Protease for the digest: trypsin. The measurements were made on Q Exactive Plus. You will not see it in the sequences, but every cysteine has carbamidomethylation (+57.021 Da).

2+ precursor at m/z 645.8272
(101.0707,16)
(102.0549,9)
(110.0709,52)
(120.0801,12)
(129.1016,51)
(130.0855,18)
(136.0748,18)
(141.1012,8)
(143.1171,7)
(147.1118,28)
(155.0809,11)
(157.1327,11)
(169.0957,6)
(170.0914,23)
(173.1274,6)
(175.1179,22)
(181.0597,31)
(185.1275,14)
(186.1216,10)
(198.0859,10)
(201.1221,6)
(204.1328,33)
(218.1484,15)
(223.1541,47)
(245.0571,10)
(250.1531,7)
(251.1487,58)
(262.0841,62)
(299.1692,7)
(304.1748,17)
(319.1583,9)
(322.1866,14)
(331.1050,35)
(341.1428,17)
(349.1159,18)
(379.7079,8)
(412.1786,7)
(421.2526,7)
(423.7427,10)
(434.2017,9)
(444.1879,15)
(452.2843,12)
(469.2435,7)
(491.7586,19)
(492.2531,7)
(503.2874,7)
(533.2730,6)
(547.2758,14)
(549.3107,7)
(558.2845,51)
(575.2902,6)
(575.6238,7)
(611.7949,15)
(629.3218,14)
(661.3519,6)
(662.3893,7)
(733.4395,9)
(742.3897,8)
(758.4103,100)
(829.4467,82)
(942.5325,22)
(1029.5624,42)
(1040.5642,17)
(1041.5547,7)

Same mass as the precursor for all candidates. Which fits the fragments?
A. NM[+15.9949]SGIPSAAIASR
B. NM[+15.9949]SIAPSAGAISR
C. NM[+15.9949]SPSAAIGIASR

Choose B, NM[+15.9949]SIAPSAGAISR.

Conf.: 99%
Matched peaks: 758.4103 is y8 | 829.4467 is y9 | 262.0841 is b2 | 1029.5624 is y11 | 331.1050 is b3-H2O | 942.5325 is y10 | 175.1179 is y1 | 349.1159 is b3 | 444.1879 is b4-H2O | 245.0571 is b2-NH3 | 198.0859 is b2-CH4SO | 379.7079 is y8²⁺ | 503.2874 is y5 | 661.3519 is y7
Further peaks fit a co-eluting peptide: HLAVQLAPGADAK, charge 2, m/z 645.86; its peaks: 147.1118 is y1 | 218.1484 is y2 | 251.1487 is b2 | 322.1866 is b3 | 421.2526 is b4 | 549.3107 is b5 | 558.2845 is y6 | 629.3218 is y7 | 662.3893 is b6 | 1040.5642 is y11